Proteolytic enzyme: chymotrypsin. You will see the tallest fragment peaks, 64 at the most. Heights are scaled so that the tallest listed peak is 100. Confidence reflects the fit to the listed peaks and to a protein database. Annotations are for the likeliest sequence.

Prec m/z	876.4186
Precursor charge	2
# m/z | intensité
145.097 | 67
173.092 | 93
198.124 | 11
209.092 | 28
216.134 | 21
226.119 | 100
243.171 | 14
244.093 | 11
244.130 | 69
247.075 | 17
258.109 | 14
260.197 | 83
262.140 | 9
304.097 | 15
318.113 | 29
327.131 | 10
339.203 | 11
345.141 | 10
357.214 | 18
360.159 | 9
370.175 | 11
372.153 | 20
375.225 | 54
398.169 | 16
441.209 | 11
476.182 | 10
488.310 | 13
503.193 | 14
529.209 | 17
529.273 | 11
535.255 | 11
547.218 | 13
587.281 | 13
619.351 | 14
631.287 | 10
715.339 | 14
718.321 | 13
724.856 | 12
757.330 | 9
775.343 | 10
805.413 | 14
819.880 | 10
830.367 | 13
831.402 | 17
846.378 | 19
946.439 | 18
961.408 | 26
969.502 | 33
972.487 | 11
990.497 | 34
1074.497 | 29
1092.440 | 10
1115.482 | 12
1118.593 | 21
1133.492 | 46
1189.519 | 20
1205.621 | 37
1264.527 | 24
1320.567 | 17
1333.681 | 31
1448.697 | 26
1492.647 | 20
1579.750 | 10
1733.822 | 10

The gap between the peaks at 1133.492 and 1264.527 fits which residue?
The peaks are 131.035 apart, matching methionine (M) with residue mass 131.040.

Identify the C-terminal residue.
It is leucine or isoleucine (L/I).

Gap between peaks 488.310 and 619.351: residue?
The gap is 131.041, which matches methionine (M), residue mass 131.040.

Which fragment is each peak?
260.197 (y2); 375.225 (y3); 488.310 (y4); 619.351 (y5); 805.413 (y7); 990.497 (y9); 1118.593 (y10); 1205.621 (y11); 1333.681 (y13); 1448.697 (y14); 724.856 (y14 2+); 1579.750 (y15); 173.092 (b2); 476.182 (b5); 547.218 (b6); 1133.492 (b12); 1264.527 (b13); 1492.647 (b15); 243.171 (y2-NH3); 357.214 (y3-H2O); 972.487 (y9-H2O); 529.209 (b6-H2O); 1115.482 (b12-H2O); 145.097 (a2); 198.124 (internal-SK-H2O); 216.134 (internal-SK); 244.093 (internal-DGA); 244.130 (internal-DK); 247.075 (internal-MD); 258.109 (internal-AGE); 304.097 (internal-MDG); 318.113 (internal-AMD); 360.159 (internal-MID); 372.153 (internal-NAGE)

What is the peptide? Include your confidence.
TAMDGASKNAGEMIDKL, probability 0.99

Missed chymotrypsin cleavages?
None.

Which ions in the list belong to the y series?
y2, y3, y4, y5, y7, y9, y10, y11, y13, y14 and y15.

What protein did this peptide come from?
F-ATPase gamma subunit (CELE_Y69A2AR.18, Q95XJ0), residues 257 to 273.